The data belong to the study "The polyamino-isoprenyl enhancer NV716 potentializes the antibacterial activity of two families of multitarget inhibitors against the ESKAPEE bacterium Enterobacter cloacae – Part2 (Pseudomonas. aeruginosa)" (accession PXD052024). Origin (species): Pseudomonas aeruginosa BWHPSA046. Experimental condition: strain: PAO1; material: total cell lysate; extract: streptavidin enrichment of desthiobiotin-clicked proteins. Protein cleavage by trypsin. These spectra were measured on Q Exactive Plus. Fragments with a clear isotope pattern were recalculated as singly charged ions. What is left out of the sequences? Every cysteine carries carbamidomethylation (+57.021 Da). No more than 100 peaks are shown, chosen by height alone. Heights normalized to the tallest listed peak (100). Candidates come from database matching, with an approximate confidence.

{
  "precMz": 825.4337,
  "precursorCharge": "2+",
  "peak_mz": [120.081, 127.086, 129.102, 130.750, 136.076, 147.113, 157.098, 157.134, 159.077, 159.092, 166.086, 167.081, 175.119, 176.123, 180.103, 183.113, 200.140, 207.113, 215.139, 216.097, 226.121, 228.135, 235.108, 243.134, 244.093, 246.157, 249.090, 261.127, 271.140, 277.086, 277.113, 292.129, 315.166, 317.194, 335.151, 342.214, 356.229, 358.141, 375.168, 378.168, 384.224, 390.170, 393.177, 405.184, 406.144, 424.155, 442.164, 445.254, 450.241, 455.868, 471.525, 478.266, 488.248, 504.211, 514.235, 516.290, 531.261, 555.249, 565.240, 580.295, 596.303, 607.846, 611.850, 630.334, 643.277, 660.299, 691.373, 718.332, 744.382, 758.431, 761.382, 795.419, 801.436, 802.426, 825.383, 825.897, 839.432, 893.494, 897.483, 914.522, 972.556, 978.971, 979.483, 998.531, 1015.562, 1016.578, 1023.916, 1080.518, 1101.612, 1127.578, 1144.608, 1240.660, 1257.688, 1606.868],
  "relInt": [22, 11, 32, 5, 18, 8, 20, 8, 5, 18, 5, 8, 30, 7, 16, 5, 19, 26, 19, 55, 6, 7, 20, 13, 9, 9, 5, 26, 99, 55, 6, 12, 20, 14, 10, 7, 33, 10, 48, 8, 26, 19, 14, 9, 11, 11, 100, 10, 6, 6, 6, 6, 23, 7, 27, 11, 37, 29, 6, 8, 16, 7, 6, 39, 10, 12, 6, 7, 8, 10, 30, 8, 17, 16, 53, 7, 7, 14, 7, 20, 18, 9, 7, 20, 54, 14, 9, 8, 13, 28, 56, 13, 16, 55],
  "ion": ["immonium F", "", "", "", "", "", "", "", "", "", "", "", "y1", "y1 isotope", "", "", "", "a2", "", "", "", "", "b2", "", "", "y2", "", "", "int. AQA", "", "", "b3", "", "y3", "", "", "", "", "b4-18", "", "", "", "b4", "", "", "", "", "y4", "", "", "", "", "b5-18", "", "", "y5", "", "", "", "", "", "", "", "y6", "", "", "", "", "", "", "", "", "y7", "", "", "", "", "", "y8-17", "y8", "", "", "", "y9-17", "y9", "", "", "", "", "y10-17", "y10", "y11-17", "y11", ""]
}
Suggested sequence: SFGTLETLK[Carbamyl]NAQAAR
Posterior probability: 90%
Elemental formula: C70H116N22O24 | Mass error: -0.3 ppm | Bond coverage: 13 of 14 | Taxon: Pseudomonas aeruginosa | Order taken from the database: S1-F2